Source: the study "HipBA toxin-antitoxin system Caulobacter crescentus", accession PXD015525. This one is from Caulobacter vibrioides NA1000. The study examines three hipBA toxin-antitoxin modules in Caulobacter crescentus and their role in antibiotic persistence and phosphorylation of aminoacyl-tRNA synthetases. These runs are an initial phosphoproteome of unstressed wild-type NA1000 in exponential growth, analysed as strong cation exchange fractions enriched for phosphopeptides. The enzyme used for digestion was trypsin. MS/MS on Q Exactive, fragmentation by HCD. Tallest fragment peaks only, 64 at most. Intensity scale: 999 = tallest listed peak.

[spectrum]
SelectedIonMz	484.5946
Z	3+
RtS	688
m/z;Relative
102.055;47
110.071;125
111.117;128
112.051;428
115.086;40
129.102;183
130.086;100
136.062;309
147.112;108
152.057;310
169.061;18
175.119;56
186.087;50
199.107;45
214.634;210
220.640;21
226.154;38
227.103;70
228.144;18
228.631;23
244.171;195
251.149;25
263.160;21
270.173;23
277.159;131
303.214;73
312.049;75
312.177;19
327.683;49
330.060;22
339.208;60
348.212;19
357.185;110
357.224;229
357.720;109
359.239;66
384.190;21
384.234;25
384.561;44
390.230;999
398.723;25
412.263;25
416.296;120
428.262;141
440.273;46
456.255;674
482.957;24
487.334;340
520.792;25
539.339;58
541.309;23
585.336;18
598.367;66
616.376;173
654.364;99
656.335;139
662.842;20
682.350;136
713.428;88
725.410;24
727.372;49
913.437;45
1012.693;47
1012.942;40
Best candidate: RGVVEDAADVHRK (90%)
Mods: none
Chemical formula: C60H102N22O20
Theoretical neutral mass: 1450.7641 Da
Share of listed intensity explained: 18%
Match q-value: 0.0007
Protein match: Metallo-dependent hydrolase (CCNA_03225, A0A0H3CCS1)
Protein positions: 188-200
Taxon: Caulobacter vibrioides
Residues whose order the peaks leave open: R1-V4
Peak assignments: [(129.102, "y1-H2O"), (656.335, "b6"), (110.071, "Imm-H"), (147.112, "y1"), (130.086, "y1-NH3"), (654.364, "y5"), (303.214, "y2"), (539.339, "y4"), (727.372, "b7"), (327.683, "y5++"), (102.055, "Imm-E"), (440.273, "y3"), (913.437, "b9"), (398.723, "y7++"), (412.263, "b4"), (725.410, "y6"), (270.173, "y4++"), (541.309, "b5"), (220.640, "y3++")]